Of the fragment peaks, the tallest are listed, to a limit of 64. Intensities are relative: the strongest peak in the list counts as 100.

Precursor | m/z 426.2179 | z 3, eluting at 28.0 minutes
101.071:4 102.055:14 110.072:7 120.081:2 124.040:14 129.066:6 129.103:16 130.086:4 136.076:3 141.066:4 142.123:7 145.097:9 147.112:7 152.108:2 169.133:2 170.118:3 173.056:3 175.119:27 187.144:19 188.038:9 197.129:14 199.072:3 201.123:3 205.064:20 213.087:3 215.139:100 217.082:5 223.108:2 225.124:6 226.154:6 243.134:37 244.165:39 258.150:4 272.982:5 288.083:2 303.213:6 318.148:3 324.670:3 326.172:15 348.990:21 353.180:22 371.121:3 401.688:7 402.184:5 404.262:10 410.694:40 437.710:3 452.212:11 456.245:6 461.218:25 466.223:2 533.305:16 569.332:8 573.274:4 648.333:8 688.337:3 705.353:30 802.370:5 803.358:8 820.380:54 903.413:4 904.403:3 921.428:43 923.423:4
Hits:
1) IEITN[Deamidated]GDETKR (0.99)
Modified residues: deamidation on N5; Molecular formula: C52H89N15O22; Theoretical neutral mass: 1275.6307 Da; Share of listed intensity explained: 65%; Bond coverage: 9 of 10; Organism: Drosophila melanogaster; Observed mass: 1275.632 Da; Order not shown by the fragments: I1-E2
Interpreted peaks: imm(E) 102.055 | int(N[Deamidated]G) 173.056 | y1 175.119 | int(TN[Deamidated]-18) 199.072 | a2 215.139 | int(TN[Deamidated]) 217.082 | b2-18 225.124 | b2 243.134 | y4-18^2 258.150 | int(N[Deamidated]GD) 288.083 | y2 303.213 | y5^2 324.670 | y6^2 353.180 | y7-18^2 401.688 | y7-17^2 402.184 | y3 404.262 | y7^2 410.694 | y8-18^2 452.212 | y8^2 461.218 | y4 533.305 | y10-18^2 573.274 | y5 648.333 | y6 705.353 | y7-18 802.370 | y7-17 803.358 | y7 820.380 | y8-18 903.413 | y8-17 904.403 | y8 921.428

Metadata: Material from Drosophila melanogaster was analysed. Proteins were proteolysed with trypsin. The fragmentation method was HCD, and the measurements were made on Q Exactive.